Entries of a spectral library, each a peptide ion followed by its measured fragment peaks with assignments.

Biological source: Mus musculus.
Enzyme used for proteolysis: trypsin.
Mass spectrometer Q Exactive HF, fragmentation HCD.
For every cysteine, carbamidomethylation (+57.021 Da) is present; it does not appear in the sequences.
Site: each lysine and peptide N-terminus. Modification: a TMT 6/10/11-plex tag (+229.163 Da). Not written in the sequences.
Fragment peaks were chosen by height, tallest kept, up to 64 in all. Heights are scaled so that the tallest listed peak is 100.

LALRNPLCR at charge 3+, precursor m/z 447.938
120.081 18
133.043 27 imm C(cam)
136.076 8
138.150 5
150.951 5
157.134 26
158.093 22 y1-NH3+
161.141 7
175.119 72 y1+
178.719 5
183.150 8
185.129 10
190.946 32
203.059 5
209.103 5
211.144 6
213.526 12
213.532 100
226.131 6
228.929 21
230.170 51 cleaved tag
240.929 75
246.127 17
246.939 22
248.181 42
248.187 6
253.166 6
260.173 6
261.869 32
279.880 50
291.134 6
301.421 18
301.431 17
313.142 17
315.259 16 a1+
318.123 25 y2-NH3+
323.888 38
334.911 7
335.150 23 y2+
342.243 6 b4++
343.254 38 b1+
350.194 6
371.174 6 PLC internal
376.276 7
376.820 34
385.266 6
386.296 8 a2+
387.822 5
394.831 40
399.263 18 b5++
414.291 84 b2+
527.376 30 b3+
544.401 21
545.287 71 y4+
592.841 8
642.300 7 y5-NH3+
659.329 22 y5+
666.450 21 b4-NH3+
672.866 5
771.871 5
780.494 6 b5-NH3+
911.487 6 y7-NH3+
982.522 15 y8-NH3+
1145.569 5
How sure: 0.99

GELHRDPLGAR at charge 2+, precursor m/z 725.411
158.092 11 y1-NH3+
158.130 2
175.119 34 y1+
176.160 2
183.149 11 PL-CO internal
186.124 2
211.144 4 PL internal
213.772 2
213.777 26
230.170 20 cleaved tag
230.176 2
246.156 1 y2+
248.181 26
248.187 3
265.093 1
268.166 5 PLG internal
272.135 2 RD internal
277.141 3
286.151 9 y3-NH3+
287.191 2 b1+
301.426 10
303.177 5 y3+
322.115 2
334.200 2
339.203 6 PLGA internal
350.194 4
376.276 3
382.167 2
388.239 7 a2+
392.168 2
399.235 2 y4-NH3+
416.234 14 b2+
450.294 2
453.282 4
495.305 5
496.288 10 y5-NH3+
501.323 5 a3+
513.314 100 y5+
529.318 8 b3+
611.314 5 y6-NH3+
638.382 5 a4+
647.360 2
665.393 2
666.377 3 b4+
683.404 2
704.399 2
716.896 2 parent-NH3++
756.177 2
763.356 2
780.377 2
780.457 2
782.388 1
805.450 7 b5-NH3+
822.480 5 b5+
848.493 3
865.520 17
877.473 2
920.479 18 b6-NH3+
937.505 24 b6+
1135.581 2
1137.584 2
1247.704 2
1258.641 2
1278.669 1
How sure: 0.99

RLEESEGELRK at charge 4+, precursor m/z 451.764
136.076 3
141.066 3
156.113 4
158.092 5
173.150 4
175.119 11
186.153 8
187.071 7
188.160 5
189.087 6
193.639 8 b1++
197.129 5
199.071 6
206.660 12
215.139 3
217.082 7
230.170 100 cleaved tag
230.176 3
236.184 3
247.197 5
248.181 7
253.166 7
258.179 4 y2-NH3++
288.203 26
300.705 9
301.429 7
314.703 8 b3++
323.234 24 y3++
341.250 10
344.249 6
365.226 10
369.245 31
376.275 45 y1+
379.224 8 b4++
408.743 5
416.266 8 y5++
422.739 7 b5++
454.334 13
473.264 8
474.267 10
480.787 4 y6++
482.329 25 b2-NH3+
482.930 6
483.264 7
487.260 10 b6++
489.336 4
491.342 6
515.350 17 y2-NH3+
515.772 12 b7++
524.304 7 y7++
566.296 12
580.294 14 b8++
583.377 6
589.326 4
603.310 3
611.371 23 b3-NH3+
628.434 8 y3-NH3+
677.407 4
690.341 7
740.415 10 b4-NH3+
819.385 3
827.446 3 b5-NH3+
893.483 5
1030.538 4 b7+
How sure: 0.99

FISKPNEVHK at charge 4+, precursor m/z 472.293
120.081 7 imm F
156.077 9
166.061 6
167.082 4
176.160 4
184.108 3 PN-CO internal
186.153 3
188.160 6
201.124 2 IS internal
212.103 14 PN internal
219.147 2
220.109 2
229.167 4
230.170 100 cleaved tag
230.176 7
231.668 2
237.135 4 VH internal
244.093 3 NE internal
248.166 2
248.181 15
257.171 24 y2++
301.430 4
313.244 5
324.119 2
330.269 4
331.254 3
341.146 8 PNE internal
349.243 7 a1+
355.209 3
356.207 2
359.216 3
376.276 74 y1+
377.238 20 b1+
386.260 4
427.287 3 SK-H2O internal
445.297 5 SK internal
453.812 15
458.805 3 b4-H2O++
462.328 3 a2+
467.310 2
467.810 36 b4++
490.323 13 b2+
495.324 3 y2-H2O+
513.335 49 y2+
558.382 3 ISK internal
559.362 4
573.358 18 b6++
577.355 8 b3+
594.382 8
612.404 7 y3+
623.882 21
637.880 9 b7++
656.393 2 SKPN internal
705.449 2
757.441 2
776.490 3
777.485 5
780.493 2
785.437 2
987.584 2
988.583 4
1088.629 2
1089.631 5
1116.627 2
How sure: 0.99

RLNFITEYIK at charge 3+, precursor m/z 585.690
120.081 57 imm F
135.578 4
136.076 52 imm Y
147.011 3
186.153 4
188.160 4
197.128 4
203.103 11 TE-CO internal
218.150 5
219.147 4
222.158 6
227.118 5
228.929 16
230.170 66 cleaved tag
230.176 6
231.098 12 TE internal
246.939 25
248.181 26
249.160 4
255.113 6
293.206 5
301.209 3
301.427 35
307.203 6 b3++
328.854 11
332.216 3
335.241 5
344.249 4
366.739 38
368.922 3
369.245 11
376.275 100 y1+
380.737 3 b4++
423.282 7
427.771 12
429.769 6
479.875 5
482.329 16 b2-NH3+
489.360 48 y2+
507.783 3
571.377 3
596.372 43 b3-NH3+
613.399 13 b3+
652.424 38 y3+
715.447 19
725.489 9
732.472 20 a4+
743.441 28 b4-NH3+
760.467 15 b4+
763.455 6 y4-H2O+
781.465 14 y4+
845.556 5 a5+
856.524 5 b5-NH3+
873.549 4 b5+
882.513 17 y5+
957.568 4 b6-NH3+
986.088 3
1075.643 13 a7+
1087.620 5
1103.640 12 b7+
1239.710 5
1351.788 5 y9-H2O+
1388.138 4
1433.109 3
How sure: 0.99

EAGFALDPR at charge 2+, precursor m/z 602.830
120.081 3 imm F
140.082 6
157.108 3 y1-H2O+
158.093 8 y1-NH3+
159.092 2
173.150 1
175.119 56 y1+
176.160 2
185.103 2
186.153 2
188.160 2
212.139 1
213.123 2
230.170 26 cleaved tag
230.176 1
246.127 1
248.181 18
248.187 1
254.161 5 y2-H2O+
255.145 15 y2-NH3+
272.172 100 y2+
276.134 2 AGF internal
301.419 2
301.429 9
323.909 2
331.217 7 a1+
359.212 16 b1+
376.275 5
382.167 1
402.255 4 a2+
430.250 7 b2+
459.276 1 a3+
487.271 10 b3+
606.345 10 a4+
634.340 9 b4+
677.382 2 a5+
705.377 9 b5+
728.560 2
728.598 2
818.461 3 b6+
933.488 7 b7+
How sure: 0.99